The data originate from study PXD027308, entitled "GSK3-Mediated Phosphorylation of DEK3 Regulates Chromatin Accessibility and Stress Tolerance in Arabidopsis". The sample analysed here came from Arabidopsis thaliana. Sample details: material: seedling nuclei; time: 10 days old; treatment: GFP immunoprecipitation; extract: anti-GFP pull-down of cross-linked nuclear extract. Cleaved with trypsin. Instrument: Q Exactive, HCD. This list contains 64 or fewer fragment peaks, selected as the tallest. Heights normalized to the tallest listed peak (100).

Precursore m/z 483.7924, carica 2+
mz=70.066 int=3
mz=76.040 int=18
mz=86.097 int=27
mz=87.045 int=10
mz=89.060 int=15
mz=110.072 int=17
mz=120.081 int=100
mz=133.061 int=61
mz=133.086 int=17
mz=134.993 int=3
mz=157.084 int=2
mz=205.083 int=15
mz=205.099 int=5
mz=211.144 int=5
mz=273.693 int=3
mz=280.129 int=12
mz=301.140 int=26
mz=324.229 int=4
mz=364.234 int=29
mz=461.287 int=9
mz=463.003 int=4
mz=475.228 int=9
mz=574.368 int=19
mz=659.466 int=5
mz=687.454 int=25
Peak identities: 76.040 [y1 +G], 133.061 [y2 +G], 280.129 [y3 +F], 364.234 [b3 +LLH], 461.287 [b4 +P], 574.368 [b5 +I], 687.454 [b6 +L], 205.099 [FG internal], 211.144 [PI internal], 324.229 [PIL internal], 70.066 [imm P], 86.097 [imm L/I], 110.072 [imm H], 120.081 [imm F]
Plausible peptides:
- LLHPILFGG [99%]
Mods: none; Formula: C48H75N11O10; Monoisotopic mass: 965.5698 Da; Mass error: +0.4 ppm; Explained intensity: 75%; Neutral mass: 965.570 Da; Residues whose order the peaks leave open: L1-H3